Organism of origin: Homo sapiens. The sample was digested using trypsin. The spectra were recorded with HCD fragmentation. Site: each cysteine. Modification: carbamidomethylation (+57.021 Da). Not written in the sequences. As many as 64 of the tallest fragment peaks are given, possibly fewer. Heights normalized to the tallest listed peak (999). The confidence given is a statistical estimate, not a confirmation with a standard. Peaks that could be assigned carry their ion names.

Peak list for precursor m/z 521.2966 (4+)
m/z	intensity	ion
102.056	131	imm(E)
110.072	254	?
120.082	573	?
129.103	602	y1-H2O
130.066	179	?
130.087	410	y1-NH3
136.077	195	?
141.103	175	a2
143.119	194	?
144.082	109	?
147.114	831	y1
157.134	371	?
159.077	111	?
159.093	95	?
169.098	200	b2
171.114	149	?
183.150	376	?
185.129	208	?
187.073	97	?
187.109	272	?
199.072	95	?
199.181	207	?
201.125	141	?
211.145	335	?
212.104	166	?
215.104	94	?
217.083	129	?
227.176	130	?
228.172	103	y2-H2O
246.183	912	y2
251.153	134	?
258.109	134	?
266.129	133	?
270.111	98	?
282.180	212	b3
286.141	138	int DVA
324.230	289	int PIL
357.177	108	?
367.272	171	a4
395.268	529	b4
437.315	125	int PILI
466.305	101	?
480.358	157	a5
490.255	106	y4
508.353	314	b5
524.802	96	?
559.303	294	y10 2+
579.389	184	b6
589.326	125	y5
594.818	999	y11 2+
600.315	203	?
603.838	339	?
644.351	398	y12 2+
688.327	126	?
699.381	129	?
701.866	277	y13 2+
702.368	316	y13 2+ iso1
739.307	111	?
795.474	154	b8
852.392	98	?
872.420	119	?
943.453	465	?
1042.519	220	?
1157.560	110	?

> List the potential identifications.
APILIATDVASRGLDVEDVK [0.99]

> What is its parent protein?
Probable ATP-dependent RNA helicase DDX5 (DDX5, P17844), residues 392 to 411; it is shared, with other genes numbering 1.

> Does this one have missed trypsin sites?
Uncut after R12; total 1.

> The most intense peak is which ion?
m/z: 594.818 | Ion: y11 2+ | Description: the last 11 residues (ASRGLDVEDVK), charge 2+

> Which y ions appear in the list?
y1, y2, y4, y5, y10, y11, y12 and y13.